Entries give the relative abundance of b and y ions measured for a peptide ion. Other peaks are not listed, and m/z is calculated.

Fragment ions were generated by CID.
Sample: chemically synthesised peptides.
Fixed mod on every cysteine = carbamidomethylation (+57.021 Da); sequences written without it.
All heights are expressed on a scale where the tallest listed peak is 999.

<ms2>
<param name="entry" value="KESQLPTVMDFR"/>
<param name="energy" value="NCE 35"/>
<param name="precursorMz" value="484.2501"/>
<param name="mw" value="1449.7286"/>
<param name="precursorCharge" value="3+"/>
<mz_array>129.576 173.092 175.119 219.111 237.121 258.145 284.631 293.663 322.187 334.165 342.190 345.177 384.689 392.714 433.215 437.214 442.248 473.235 507.768 565.282 568.255 586.320 597.303 661.824 667.323 683.372 768.371 784.420 865.424 883.488 1014.529</mz_array>
<intensity_array>1 1 33 4 6 19 53 45 875 93 29 26 24 91 999 190 201 538 111 95 565 583 17 40 71 18 33 42 80 35 1</intensity_array>
<annotation>"b2^2" "b3^2" "y1" "y3^2" "b4^2" "b2" "y4^2" "b5^2" "y2" "y5^2" "b6^2" "b3" "y6^2" "b7^2" "y7^2" "y3" "b8^2" "b4" "b9^2" "b10^2" "y4" "b5" "y10^2" "y11^2" "y5" "b6" "y6" "b7" "y7" "b8" "b9"</annotation>
</ms2>

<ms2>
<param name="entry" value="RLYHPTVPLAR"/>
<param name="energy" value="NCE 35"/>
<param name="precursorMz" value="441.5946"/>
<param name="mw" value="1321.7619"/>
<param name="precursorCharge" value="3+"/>
<mz_array>135.600 175.119 180.124 217.132 228.650 246.156 270.192 278.184 285.661 328.708 334.187 359.240 377.235 384.711 433.256 434.245 445.764 456.293 482.772 527.296 539.314 555.361 570.315 574.832 583.838 656.409 667.367 753.462 768.415 867.484 1053.584</mz_array>
<intensity_array>1 32 2 3 78 11 8 12 62 15 9 22 782 217 78 60 1 711 12 8 29 242 999 33 10 94 43 60 3 23 1</intensity_array>
<annotation>"b2^2" "y1" "y3^2" "b3^2" "y4^2" "y2" "b2" "y5^2" "b4^2" "y6^2" "b5^2" "y3" "y7^2" "b6^2" "b3" "b7^2" "y8^2" "y4" "b8^2" "y9^2" "b9^2" "y5" "b4" "b10^2" "y10^2" "y6" "b5" "y7" "b6" "b7" "y9"</annotation>
</ms2>

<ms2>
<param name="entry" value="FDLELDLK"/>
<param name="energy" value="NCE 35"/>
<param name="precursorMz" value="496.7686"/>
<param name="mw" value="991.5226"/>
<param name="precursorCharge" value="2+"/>
<mz_array>147.113 260.197 263.103 365.721 375.224 376.187 423.234 488.308 505.229 617.350 618.313 730.435 733.340 845.461 846.424</mz_array>
<intensity_array>13 131 410 56 94 122 5 290 36 328 87 999 145 140 53</intensity_array>
<annotation>"y1" "y2" "b2" "y6^2" "y3" "b3" "y7^2" "y4" "b4" "y5" "b5" "y6" "b6" "y7" "b7"</annotation>
</ms2>

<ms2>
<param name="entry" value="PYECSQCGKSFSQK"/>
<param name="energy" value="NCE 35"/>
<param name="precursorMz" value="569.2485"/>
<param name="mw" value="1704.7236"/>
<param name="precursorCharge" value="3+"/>
<mz_array>255.140 261.123 275.171 298.656 362.203 362.703 390.166 391.214 471.229 509.272 535.258 550.197 555.721 578.774 596.304 599.237 637.229 658.790 672.771 716.287 723.311 724.399 765.287 781.420 804.843 925.318 941.451 982.339 1069.510 1110.434 1156.542 1197.466 1316.572 1344.535 1431.567 1445.615</mz_array>
<intensity_array>1 107 7 2 32 32 63 24 43 26 14 44 5 67 97 8 18 340 6 22 999 173 32 63 666 17 40 9 5 7 10 1 3 2 1 1</intensity_array>
<annotation>"y4^2" "b2" "y2" "y5^2" "y3" "y6^2" "b3" "y7^2" "y8^2" "y4" "y9^2" "b4" "b9^2" "y10^2" "y5" "b10^2" "b5" "y11^2" "b11^2" "b12^2" "y12^2" "y6" "b6" "y7" "y13^2" "b7" "y8" "b8" "y9" "b9" "y10" "b10" "y11" "b11" "b12" "y12"</annotation>
</ms2>

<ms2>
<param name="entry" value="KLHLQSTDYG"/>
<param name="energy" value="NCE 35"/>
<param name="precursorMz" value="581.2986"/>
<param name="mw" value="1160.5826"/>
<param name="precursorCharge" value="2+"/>
<mz_array>239.103 242.186 310.698 354.130 354.214 379.245 404.737 455.177 460.709 462.251 492.329 517.251 542.209 543.783 620.388 670.268 707.420 783.352 808.468 920.411 923.495 1033.495 1086.558</mz_array>
<intensity_array>134 33 1 25 25 97 15 25 2 388 140 28 79 999 189 91 50 93 87 73 410 9 2</intensity_array>
<annotation>"y2" "b2" "b5^2" "y3" "b6^2" "b3" "b7^2" "y4" "y8^2" "b8^2" "b4" "y9^2" "y5" "b9^2" "b5" "y6" "b6" "y7" "b7" "y8" "b8" "y9" "b9"</annotation>
</ms2>

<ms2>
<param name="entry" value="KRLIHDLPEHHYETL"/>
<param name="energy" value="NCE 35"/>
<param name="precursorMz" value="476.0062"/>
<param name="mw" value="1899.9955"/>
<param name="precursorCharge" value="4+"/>
<mz_array>143.105 171.129 233.150 255.157 256.189 267.129 285.203 324.719 325.203 331.661 342.494 362.192 368.217 380.189 398.287 400.190 413.903 418.531 459.590 464.712 487.301 511.371 513.238 525.255 539.607 551.822 620.352 627.293 648.430 662.314 688.881 695.823 752.365 763.457 770.413 799.373 808.907 834.934 876.541 885.458 886.958 928.416 973.594 1025.469 1102.637 1239.696</mz_array>
<intensity_array>8 3 976 6 19 10 15 235 173 3 28 53 69 8 42 157 320 476 414 650 32 77 52 55 32 999 473 113 495 35 269 33 6 375 102 19 3 232 225 2 1 1 1 2 3 1</intensity_array>
<annotation>"b2^2" "b4^3" "y2" "b6^3" "b4^2" "y6^3" "b2" "b5^2" "b8^3" "y5^2" "y8^3" "y3" "b9^3" "y9^3" "b3" "y6^2" "b10^3" "y10^3" "b11^3" "y7^2" "b8^2" "b4" "y8^2" "y4" "y13^3" "b9^2" "b10^2" "y10^2" "b5" "y5" "b11^2" "y11^2" "y12^2" "b6" "b12^2" "y6" "y13^2" "b13^2" "b7" "b14^2" "y14^2" "y7" "b8" "y8" "b9" "b10"</annotation>
</ms2>

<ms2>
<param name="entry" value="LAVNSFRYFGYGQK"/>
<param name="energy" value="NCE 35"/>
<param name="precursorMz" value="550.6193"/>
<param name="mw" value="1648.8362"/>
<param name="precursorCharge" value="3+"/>
<mz_array>185.128 248.132 275.171 276.642 284.197 332.193 350.177 394.724 398.240 431.708 476.256 485.272 495.256 509.759 552.278 578.301 583.293 626.809 632.340 659.833 683.831 688.343 699.346 733.365 752.373 768.883 788.441 862.409 951.505 1018.510 1098.573 1155.595 1165.579 1375.679</mz_array>
<intensity_array>112 2 2 2 29 15 6 19 13 4 20 15 16 15 1 12 49 83 5 14 603 57 20 999 16 455 6 20 10 1 2 1 1 1</intensity_array>
<annotation>"b2" "y4^2" "y2" "y5^2" "b3" "y3" "y6^2" "b7^2" "b4" "y7^2" "b8^2" "b5" "y4" "y8^2" "y5" "b10^2" "y9^2" "y10^2" "b6" "b11^2" "y11^2" "b12^2" "y6" "y12^2" "b13^2" "y13^2" "b7" "y7" "b8" "y8" "b9" "b10" "y9" "b12"</annotation>
</ms2>

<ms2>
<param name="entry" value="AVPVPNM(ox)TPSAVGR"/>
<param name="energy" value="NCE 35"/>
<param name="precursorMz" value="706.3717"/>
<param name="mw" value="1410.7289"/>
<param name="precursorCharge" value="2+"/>
<mz_array>232.140 268.166 331.209 344.193 367.234 402.246 464.287 474.732 489.278 523.258 572.793 578.330 586.331 621.319 670.853 687.378 725.365 826.413 834.414 923.466 948.457 1010.498 1045.510 1081.535 1144.578 1180.603 1237.625 1241.631</mz_array>
<intensity_array>4 10 3 1 22 1 1 2 1 374 3 1 15 999 6 11 2 5 6 1 5 3 194 2 6 8 1 18</intensity_array>
<annotation>"y2" "b3" "y3" "y7^2" "b4" "y4" "b5" "y9^2" "y5" "y10^2" "y11^2" "b6" "y6" "y12^2" "y13^2" "y7" "b7" "b8" "y8" "b9" "y9" "b10" "y10" "b11" "y11" "b12" "b13" "y12"</annotation>
</ms2>

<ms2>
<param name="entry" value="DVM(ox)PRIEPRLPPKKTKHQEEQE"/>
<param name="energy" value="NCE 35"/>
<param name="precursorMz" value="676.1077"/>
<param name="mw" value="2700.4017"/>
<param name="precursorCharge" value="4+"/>
<mz_array>215.103 276.119 308.150 309.810 343.493 362.138 386.191 400.164 405.162 408.557 428.890 429.213 459.191 461.241 464.212 473.259 493.591 514.736 515.957 531.286 534.204 555.790 558.656 578.783 583.320 592.338 615.671 635.036 642.831 658.685 660.858 662.263 691.357 696.380 709.385 723.409 728.376 739.884 748.413 766.423 773.432 780.764 796.426 799.322 809.437 829.776 837.480 852.123 857.419 862.799 874.476 888.003 927.417 952.051 954.471 987.524 1020.580 1028.464 1084.610 1110.572 1149.131 1156.559 1223.656 1284.654 1381.707</mz_array>
<intensity_array>4 56 3 4 8 8 4 12 29 5 14 14 17 15 8 10 10 36 28 21 30 54 72 78 71 92 737 575 47 187 999 109 20 28 9 130 32 43 27 227 174 45 28 120 510 36 60 477 806 21 20 17 26 19 7 6 14 46 5 9 1 12 5 1 1</intensity_array>
<annotation>"b2" "y2" "b5^2" "y7^3" "y8^3" "b3" "y9^3" "y6^2" "y3" "b10^3" "y10^3" "b7^2" "b4" "y11^3" "y7^2" "b12^3" "y12^3" "y8^2" "b13^3" "y13^3" "y4" "b9^2" "b14^3" "y9^2" "y14^3" "b15^3" "y15^3" "b16^3" "y10^2" "y16^3" "b11^2" "y5" "y11^2" "y17^3" "b12^2" "b18^3" "b6" "y12^2" "y18^3" "b19^3" "b13^2" "y19^3" "y13^2" "y6" "b20^3" "y20^3" "b14^2" "b21^3" "b7" "y21^3" "y14^2" "b15^2" "y7" "b16^2" "b8" "y16^2" "b17^2" "y8" "b18^2" "b9" "b19^2" "y9" "b10" "y10" "y11"</annotation>
</ms2>

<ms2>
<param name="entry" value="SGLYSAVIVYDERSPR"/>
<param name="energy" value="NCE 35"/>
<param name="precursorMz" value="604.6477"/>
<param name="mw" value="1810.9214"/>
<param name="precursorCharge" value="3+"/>
<mz_array>175.119 258.145 258.156 272.172 322.677 359.204 380.191 421.208 461.723 508.240 511.257 515.305 567.799 579.277 617.333 644.347 652.852 678.346 696.367 770.886 777.899 791.430 819.412 862.952 890.498 922.438 1021.506 1053.562 1168.589</mz_array>
<intensity_array>1 70 70 2 13 2 8 47 31 19 33 3 95 23 114 4 159 18 578 1 999 11 2 32 7 1 1 3 1</intensity_array>
<annotation>"y1" "b3" "y4^2" "y2" "y5^2" "y3" "y6^2" "b4" "y7^2" "b5" "y8^2" "y4" "y9^2" "b6" "y10^2" "y5" "y11^2" "b7" "y12^2" "b14^2" "y13^2" "b8" "b15^2" "y15^2" "b9" "y7" "y8" "b10" "b11"</annotation>
</ms2>

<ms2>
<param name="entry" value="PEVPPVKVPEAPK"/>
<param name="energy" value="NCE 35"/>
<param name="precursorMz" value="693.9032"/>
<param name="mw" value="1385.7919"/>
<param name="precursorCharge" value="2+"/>
<mz_array>227.103 244.166 315.203 320.687 326.171 374.224 423.224 434.269 444.245 472.284 482.795 520.277 531.321 536.805 541.298 572.324 580.856 619.345 640.366 645.377 747.440 768.461 846.508 867.530 943.561 964.583 1061.635 1072.604 1143.641 1160.704 1240.694 1289.746</mz_array>
<intensity_array>107 51 50 1 124 2 17 11 4 2 60 5 999 3 100 30 453 45 59 19 33 42 59 14 2 136 562 81 134 26 7 4</intensity_array>
<annotation>"b2" "y2" "y3" "y6^2" "b3" "b7^2" "b4" "y8^2" "y4" "b9^2" "y9^2" "b5" "y10^2" "b10^2" "y5" "b11^2" "y11^2" "b6" "y6" "y12^2" "b7" "y7" "b8" "y8" "b9" "y9" "y10" "b10" "b11" "y11" "b12" "y12"</annotation>
</ms2>

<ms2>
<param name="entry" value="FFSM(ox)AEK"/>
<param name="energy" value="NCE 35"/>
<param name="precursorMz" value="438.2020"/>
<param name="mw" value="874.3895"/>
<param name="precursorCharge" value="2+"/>
<mz_array>147.113 276.155 291.134 295.144 347.193 364.668 382.176 494.228 529.212 581.260 600.249 728.328 729.291</mz_array>
<intensity_array>14 9 1 286 14 6 10 22 4 999 11 103 65</intensity_array>
<annotation>"y1" "y2" "y5^2" "b2" "y3" "y6^2" "b3" "y4" "b4" "y5" "b5" "y6" "b6"</annotation>
</ms2>

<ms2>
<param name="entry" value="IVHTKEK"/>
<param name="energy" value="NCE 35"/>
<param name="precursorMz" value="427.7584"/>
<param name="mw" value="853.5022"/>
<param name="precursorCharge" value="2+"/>
<mz_array>147.113 213.160 226.137 253.153 276.155 290.184 321.682 350.219 354.706 371.216 404.250 451.266 505.298 579.361 642.357 708.404 741.425</mz_array>
<intensity_array>49 62 14 10 21 46 298 999 52 23 86 11 47 32 239 34 6</intensity_array>
<annotation>"y1" "b2" "b4^2" "y4^2" "y2" "b5^2" "y5^2" "b3" "b6^2" "y6^2" "y3" "b4" "y4" "b5" "y5" "b6" "y6"</annotation>
</ms2>